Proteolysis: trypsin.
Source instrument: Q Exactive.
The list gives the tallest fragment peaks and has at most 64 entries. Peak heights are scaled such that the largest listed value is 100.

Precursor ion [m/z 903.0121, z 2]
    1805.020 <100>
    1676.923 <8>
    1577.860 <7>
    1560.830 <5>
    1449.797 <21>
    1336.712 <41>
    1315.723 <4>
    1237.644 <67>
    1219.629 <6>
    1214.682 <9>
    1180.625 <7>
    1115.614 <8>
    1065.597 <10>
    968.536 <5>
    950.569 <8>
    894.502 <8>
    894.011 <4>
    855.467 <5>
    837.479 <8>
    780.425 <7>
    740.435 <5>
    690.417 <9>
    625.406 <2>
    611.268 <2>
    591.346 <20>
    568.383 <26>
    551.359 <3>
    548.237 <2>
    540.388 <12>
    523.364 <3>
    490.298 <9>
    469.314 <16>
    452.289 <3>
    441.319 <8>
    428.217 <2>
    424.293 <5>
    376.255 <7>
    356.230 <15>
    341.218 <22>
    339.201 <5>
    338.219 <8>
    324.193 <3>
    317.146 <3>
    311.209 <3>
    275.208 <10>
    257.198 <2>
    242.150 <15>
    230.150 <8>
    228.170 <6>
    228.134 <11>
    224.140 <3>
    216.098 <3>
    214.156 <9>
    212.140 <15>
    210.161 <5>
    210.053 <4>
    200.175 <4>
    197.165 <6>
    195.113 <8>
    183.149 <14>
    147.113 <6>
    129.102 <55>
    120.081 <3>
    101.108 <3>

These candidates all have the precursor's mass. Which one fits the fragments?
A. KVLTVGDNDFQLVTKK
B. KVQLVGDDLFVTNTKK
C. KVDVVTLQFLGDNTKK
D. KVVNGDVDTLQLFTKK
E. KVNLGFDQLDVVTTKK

Answer B: KVQLVGDDLFVTNTKK.

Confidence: secure, 99%
Peak annotations: 101.11 = a1; 120.08 = imm. F; 129.10 = y1-H2O; 147.11 = y1; 200.18 = a2; 210.16 = b2-H2O; 212.14 = internal-TK-H2O; 214.16 = internal-QL-CO; 216.10 = internal-TN; 228.13 = internal-VQ; 228.17 = b2; 230.15 = internal-TK; 242.15 = internal-QL; 257.20 = y2-H2O; 275.21 = y2; 317.15 = internal-TNT; 338.22 = b3-H2O; 339.20 = b3-NH3; 341.22 = internal-VQL; 356.23 = b3; 376.26 = y3; 441.32 = a4; 452.29 = b4-NH3; 469.31 = b4; 490.30 = y4; 540.39 = a5; 551.36 = b5-NH3; 568.38 = b5; 591.35 = y5; 625.41 = b6; 690.42 = y6; 740.44 = b7; 780.43 = y14-H2O²⁺; 837.48 = y7; 855.47 = b8; 894.01 = prec-H2O²⁺; 894.50 = prec-NH3²⁺; 950.57 = y8; 968.54 = b9; 1065.60 = y9; 1115.61 = b10; 1180.63 = y10; 1214.68 = b11; 1219.63 = y11-H2O; 1237.64 = y11; 1315.72 = b12; 1336.71 = y12; 1449.80 = y13; 1560.83 = y14-NH3; 1577.86 = y14; 1676.92 = y15; 1805.02 = prec